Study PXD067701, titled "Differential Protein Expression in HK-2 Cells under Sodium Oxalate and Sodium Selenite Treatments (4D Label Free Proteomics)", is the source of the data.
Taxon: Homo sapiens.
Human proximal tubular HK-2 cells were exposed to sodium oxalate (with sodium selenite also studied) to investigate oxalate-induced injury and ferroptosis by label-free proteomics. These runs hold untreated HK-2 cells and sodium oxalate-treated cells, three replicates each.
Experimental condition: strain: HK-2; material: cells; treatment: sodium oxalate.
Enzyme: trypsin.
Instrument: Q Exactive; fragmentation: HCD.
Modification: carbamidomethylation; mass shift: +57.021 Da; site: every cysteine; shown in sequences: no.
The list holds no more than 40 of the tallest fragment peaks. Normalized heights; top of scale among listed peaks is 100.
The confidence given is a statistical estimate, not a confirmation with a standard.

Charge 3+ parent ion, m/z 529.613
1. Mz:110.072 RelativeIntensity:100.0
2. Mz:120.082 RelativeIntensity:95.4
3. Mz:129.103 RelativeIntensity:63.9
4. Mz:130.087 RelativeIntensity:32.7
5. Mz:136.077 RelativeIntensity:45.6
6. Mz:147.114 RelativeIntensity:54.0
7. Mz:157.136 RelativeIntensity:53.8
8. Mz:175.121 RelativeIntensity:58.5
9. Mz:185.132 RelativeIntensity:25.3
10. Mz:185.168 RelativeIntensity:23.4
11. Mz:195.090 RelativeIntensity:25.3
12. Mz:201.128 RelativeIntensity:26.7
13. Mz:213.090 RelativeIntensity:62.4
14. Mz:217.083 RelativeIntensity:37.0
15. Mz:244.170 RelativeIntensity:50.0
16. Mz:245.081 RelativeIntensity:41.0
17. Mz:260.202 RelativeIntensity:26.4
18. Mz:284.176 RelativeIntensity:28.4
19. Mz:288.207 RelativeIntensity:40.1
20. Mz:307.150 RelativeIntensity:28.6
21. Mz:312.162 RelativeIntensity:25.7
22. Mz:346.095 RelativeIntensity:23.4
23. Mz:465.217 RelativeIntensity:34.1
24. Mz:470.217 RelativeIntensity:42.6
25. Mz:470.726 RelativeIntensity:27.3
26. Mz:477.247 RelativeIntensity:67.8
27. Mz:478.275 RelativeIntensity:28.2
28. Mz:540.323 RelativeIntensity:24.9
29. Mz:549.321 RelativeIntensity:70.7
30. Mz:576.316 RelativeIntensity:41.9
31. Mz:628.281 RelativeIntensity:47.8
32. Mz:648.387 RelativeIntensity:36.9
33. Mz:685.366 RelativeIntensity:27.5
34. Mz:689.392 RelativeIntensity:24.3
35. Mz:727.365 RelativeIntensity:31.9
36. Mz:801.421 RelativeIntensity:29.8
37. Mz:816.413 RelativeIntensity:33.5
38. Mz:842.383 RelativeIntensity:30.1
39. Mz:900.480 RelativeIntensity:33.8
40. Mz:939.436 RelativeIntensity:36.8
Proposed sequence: GHIGIAVPDVYSACK, 99%
Mods: only the fixed ones
Chemical formula: C70H111N19O21S
Calculated monoisotopic mass: 1585.7923 Da
Share of listed intensity explained: 43%
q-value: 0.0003
Cleavage: one end was not made by the enzyme
Annotation:
  110.072 immonium H
  129.103 y1-H2O
  130.087 y1-NH3
  136.077 immonium Y
  147.114 y1
  195.090 b2
  307.150 y2
  312.162 internal VPD
  465.217 y4
  470.217 y8^2
  478.275 b5
  549.321 b6
  628.281 y5
  648.387 b7
  842.383 y7
  939.436 y8